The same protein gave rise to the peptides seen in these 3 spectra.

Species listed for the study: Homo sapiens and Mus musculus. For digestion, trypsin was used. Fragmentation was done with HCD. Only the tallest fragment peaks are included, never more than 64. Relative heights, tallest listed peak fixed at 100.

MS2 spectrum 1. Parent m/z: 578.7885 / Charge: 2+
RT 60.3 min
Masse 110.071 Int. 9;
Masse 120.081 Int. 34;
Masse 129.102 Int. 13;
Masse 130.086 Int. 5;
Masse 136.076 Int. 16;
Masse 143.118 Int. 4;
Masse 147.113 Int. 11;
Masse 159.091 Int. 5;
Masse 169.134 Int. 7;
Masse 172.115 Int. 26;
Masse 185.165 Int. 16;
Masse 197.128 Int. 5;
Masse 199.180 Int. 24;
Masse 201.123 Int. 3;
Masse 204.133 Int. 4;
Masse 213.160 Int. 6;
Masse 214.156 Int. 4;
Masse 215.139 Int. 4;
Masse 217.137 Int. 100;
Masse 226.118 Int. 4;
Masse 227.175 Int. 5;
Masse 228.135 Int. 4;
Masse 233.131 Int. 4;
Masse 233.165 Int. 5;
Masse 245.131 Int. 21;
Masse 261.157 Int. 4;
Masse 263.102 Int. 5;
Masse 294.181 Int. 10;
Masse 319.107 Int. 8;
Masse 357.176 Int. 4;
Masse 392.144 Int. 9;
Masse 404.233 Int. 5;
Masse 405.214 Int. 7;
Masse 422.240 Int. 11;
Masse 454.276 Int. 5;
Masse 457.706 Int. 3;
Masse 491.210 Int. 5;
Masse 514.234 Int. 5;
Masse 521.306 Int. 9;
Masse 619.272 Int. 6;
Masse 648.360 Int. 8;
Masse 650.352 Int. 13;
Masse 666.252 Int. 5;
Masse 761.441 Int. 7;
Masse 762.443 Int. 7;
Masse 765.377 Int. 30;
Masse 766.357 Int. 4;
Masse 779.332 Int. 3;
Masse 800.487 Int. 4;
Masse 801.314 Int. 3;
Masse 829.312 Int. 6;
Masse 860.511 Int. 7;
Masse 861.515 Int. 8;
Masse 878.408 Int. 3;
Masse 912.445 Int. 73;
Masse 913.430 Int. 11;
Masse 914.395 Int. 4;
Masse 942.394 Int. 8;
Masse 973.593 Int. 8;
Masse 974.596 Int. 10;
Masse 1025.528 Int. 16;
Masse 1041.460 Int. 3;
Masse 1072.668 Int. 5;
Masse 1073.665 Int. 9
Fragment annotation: 120.081 -> F immonium; 129.102 -> y1-H2O; 130.086 -> y1-NH3; 147.113 -> y1; 217.137 -> a2; 228.135 -> int(VQ); 245.131 -> b2; 261.157 -> y4(2+); 263.102 -> int(FD); 294.181 -> y2; 357.176 -> int(EVQ); 392.144 -> int(FDE); 405.214 -> y3-NH3; 422.240 -> y3; 491.210 -> int(FDEV); 521.306 -> y4; 650.352 -> y5; 765.377 -> y6; 912.445 -> y7; 1025.528 -> y8
Proposed peptide: MLFDEVQFK
Confidence: firm
Probably mixed in: LLGNM[+15.9949]IVIVLGHHLGK/3 at m/z 577.34, with 204.133 -> y2; 227.175 -> b2; 454.276 -> y4; 648.360 -> y6; 761.441 -> y7; 860.511 -> y8; 973.593 -> y9; 1072.668 -> y10

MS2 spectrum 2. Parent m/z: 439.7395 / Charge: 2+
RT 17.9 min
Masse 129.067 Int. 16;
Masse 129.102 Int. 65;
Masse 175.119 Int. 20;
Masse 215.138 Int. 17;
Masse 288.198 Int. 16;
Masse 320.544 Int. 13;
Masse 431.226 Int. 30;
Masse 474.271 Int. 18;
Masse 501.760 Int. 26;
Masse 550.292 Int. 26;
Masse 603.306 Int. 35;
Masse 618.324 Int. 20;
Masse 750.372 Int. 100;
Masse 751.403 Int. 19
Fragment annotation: 175.119 -> y1; 288.198 -> y2; 431.226 -> parent-NH3(2+); 474.271 -> y4; 603.306 -> y5; 750.372 -> y6
Proposed peptide: KFEGELR
Confidence: firm

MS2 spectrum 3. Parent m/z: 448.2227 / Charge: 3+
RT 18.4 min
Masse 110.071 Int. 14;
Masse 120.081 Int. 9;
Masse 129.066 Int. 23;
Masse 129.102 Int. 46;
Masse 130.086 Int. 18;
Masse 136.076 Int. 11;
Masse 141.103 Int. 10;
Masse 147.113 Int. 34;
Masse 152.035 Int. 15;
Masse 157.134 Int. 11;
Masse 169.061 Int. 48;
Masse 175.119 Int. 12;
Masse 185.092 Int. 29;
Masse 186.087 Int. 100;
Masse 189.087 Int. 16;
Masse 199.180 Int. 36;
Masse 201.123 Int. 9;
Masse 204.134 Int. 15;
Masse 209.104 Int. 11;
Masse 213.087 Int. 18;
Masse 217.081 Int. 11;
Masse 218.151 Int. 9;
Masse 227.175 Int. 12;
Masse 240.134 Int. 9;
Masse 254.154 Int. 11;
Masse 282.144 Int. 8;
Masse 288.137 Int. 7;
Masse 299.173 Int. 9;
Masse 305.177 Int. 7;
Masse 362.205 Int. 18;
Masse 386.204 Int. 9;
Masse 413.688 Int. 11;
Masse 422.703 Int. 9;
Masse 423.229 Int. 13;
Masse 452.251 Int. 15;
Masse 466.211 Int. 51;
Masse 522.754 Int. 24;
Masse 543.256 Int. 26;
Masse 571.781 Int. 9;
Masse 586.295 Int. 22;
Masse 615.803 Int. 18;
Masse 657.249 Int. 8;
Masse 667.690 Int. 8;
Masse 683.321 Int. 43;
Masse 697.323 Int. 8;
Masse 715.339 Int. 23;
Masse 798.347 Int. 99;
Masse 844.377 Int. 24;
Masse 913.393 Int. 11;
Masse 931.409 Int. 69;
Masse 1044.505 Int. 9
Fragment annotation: 110.071 -> H immonium; 129.066 -> int(AG); 129.102 -> y1-H2O; 130.086 -> y1-NH3; 147.113 -> y1; 169.061 -> b2-NH3; 186.087 -> b2; 189.087 -> int(SE-CO); 199.180 -> int(LL-CO); 201.123 -> int(LS); 204.134 -> y2; 217.081 -> int(SE); 227.175 -> int(LL); 282.144 -> b3-NH3; 299.173 -> b3; 362.205 -> y4; 413.688 -> y8-H2O(2+); 466.211 -> y9(2+); 522.754 -> y10(2+); 586.295 -> y6; 697.323 -> y7-H2O; 715.339 -> y7; 844.377 -> y8; 913.393 -> y9-H2O; 931.409 -> y9; 1044.505 -> y10
Proposed peptide: GQLLSEESHSAGK
Confidence: firm

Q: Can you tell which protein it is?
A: Nesprin-1 (Syne1, Q6ZWR6, Mus musculus).